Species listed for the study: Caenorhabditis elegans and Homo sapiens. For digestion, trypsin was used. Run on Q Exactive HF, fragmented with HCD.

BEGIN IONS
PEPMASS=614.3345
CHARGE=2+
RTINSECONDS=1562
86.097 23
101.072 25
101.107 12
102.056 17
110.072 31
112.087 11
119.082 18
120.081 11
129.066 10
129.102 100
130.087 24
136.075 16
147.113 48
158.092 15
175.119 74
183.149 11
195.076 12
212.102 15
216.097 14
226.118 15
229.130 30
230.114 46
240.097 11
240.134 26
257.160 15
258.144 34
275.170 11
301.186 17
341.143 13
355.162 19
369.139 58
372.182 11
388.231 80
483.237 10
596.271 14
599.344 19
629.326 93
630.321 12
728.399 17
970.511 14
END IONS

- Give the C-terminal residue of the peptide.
  Residue: lysine (K).

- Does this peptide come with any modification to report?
  Modifications to report: none.

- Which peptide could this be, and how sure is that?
  KEEIVPQEQK
Posterior probability: 99%
Close rivals: none in contention

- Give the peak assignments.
  y1 at 147.113 | y2 at 275.170 | y5 at 629.326 | y6 at 728.399 | y8 at 970.511 | b2 at 258.144 | b5 at 599.344 | y1-H2O at 129.102 | y1-NH3 at 130.087 | y2-H2O at 257.160 | b2-H2O at 240.134 | b4-NH3 at 483.237 | a1 at 101.107 | internal-PQE at 355.162 | imm. L/I at 86.097 | imm. Q at 101.072 | imm. E at 102.056

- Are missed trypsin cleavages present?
  Total missed: 1 (after K1).